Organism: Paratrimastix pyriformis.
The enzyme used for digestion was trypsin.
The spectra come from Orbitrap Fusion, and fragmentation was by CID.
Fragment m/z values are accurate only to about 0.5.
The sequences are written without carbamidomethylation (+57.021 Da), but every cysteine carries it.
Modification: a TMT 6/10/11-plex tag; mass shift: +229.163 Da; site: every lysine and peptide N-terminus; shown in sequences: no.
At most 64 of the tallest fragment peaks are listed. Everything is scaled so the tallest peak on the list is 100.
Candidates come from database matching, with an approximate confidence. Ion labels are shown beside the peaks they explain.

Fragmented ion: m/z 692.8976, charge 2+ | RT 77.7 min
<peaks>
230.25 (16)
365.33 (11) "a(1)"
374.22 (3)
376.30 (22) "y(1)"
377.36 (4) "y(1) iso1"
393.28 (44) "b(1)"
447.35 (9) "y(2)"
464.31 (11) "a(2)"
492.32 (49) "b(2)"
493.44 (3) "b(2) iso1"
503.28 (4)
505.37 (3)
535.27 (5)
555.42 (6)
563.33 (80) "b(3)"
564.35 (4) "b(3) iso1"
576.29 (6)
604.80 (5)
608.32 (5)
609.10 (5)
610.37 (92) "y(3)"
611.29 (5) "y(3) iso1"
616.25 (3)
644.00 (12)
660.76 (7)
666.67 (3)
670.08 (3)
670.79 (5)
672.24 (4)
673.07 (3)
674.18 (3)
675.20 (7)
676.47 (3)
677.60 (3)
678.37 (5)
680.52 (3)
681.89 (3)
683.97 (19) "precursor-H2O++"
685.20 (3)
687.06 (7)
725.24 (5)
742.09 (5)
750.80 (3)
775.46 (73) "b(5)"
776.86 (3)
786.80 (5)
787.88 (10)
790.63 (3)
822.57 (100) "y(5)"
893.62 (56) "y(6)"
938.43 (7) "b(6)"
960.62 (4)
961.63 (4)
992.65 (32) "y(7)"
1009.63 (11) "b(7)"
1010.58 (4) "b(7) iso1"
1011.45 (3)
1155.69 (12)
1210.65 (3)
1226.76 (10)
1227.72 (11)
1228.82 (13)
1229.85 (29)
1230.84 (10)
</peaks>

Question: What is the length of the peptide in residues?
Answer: Residues: 8.

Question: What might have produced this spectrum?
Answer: YVAPDYAK - very strong